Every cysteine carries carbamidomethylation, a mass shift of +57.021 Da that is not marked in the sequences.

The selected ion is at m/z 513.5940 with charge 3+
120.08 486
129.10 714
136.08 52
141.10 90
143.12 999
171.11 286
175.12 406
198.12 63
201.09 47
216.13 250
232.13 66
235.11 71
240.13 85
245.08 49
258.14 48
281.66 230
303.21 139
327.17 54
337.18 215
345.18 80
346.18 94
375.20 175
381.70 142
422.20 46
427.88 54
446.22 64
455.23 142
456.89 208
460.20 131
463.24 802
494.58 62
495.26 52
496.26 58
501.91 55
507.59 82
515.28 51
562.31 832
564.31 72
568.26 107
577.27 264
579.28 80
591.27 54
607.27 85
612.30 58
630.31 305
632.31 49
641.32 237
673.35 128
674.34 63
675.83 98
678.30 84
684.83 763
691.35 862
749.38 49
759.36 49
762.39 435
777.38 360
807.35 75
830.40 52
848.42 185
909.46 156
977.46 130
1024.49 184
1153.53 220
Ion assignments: 120.08 imm F; 143.12 a2; 171.11 b2; 175.12 y1; 198.12 SK-H2O internal; 201.09 AE internal; 216.13 SK internal; 232.13 y3^2; 240.13 b3-H2O; 245.08 ED internal; 258.14 b3; 281.66 y4^2; 303.21 y2; 327.17 SKE-H2O internal; 337.18 y5-H2O^2; 345.18 SKE internal; 346.18 y5^2; 381.70 y6^2; 427.88 y10^3; 446.22 y3-NH3; 455.23 y7^2; 456.89 y11^3; 460.20 SKED internal; 463.24 y3; 494.58 y12^3; 507.59 prec-H2O^3; 515.28 b5; 562.31 y4; 568.26 y9-H2O^2; 577.27 y9^2; 612.30 b6-H2O; 630.31 b6; 632.31 y10-H2O^2; 641.32 y10^2; 673.35 y5-H2O; 675.83 y11-H2O^2; 684.83 y11^2; 691.35 y5; 749.38 a7; 759.36 b7-H2O; 762.39 y6; 777.38 b7; 830.40 b8-H2O; 848.42 b8; 909.46 y7; 977.46 b9; 1024.49 y8; 1153.53 y9
What it could be:
#1 GLSKEDFAEVCKR (prob. 99%)
Elemental formula: C65H107N19O22S
Bonds covered: 12 of 12
Species: Homo sapiens
Residues whose order the peaks leave open: none

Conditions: The sample originates from Homo sapiens. The technique used to fragment the peptides was HCD.